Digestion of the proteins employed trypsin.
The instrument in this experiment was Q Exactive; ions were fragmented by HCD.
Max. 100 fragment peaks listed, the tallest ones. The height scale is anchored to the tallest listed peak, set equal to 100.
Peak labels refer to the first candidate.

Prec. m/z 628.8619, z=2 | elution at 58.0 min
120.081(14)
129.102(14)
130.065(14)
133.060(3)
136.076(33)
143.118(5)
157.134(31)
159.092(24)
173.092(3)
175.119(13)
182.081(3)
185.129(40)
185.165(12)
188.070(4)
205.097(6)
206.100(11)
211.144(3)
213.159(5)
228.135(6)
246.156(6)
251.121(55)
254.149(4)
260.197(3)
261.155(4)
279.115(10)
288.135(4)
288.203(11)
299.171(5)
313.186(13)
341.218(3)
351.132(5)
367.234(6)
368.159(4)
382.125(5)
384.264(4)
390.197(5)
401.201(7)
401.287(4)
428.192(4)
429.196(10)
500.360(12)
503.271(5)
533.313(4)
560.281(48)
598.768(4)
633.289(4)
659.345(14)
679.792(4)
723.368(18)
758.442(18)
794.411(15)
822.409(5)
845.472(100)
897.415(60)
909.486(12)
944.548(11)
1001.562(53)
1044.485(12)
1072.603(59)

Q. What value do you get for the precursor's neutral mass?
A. 1255.709 Da, calculated as (m/z − 1.00728) × 2.

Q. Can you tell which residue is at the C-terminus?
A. Arginine, written R.

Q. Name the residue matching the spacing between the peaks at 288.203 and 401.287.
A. The spacing comes out at 113.084. That corresponds to leucine or isoleucine (L/I), residue mass 113.084.

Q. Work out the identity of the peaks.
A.
* 175.119 = y1 +R
* 288.203 = y2 +L
* 401.287 = y3 +L
* 500.360 = y4 +V
* 758.442 = y6 +EE
* 845.472 = y7 +S
* 944.548 = y8 +V
* 1001.562 = y9 +G
* 1072.603 = y10 +A
* 185.129 = b2 +AL
* 313.186 = b4 +AG
* 384.264 = y3-NH3
* 157.134 = a2
* 185.165 = internal VL-CO
* 213.159 = internal VL
* 228.135 = internal AGV
* 341.218 = internal LAGV

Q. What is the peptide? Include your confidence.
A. ALAGVSEEVLLR
Estimated probability: 99%

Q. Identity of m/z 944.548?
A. Assignment for m/z 944.548: y8, i.e. the last 8 residues (VSEEVLLR), charge 1+.

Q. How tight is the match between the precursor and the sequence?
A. Calculation gives m/z 628.8641, hence an error of -3.5 ppm.

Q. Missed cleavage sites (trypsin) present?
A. No site was missed.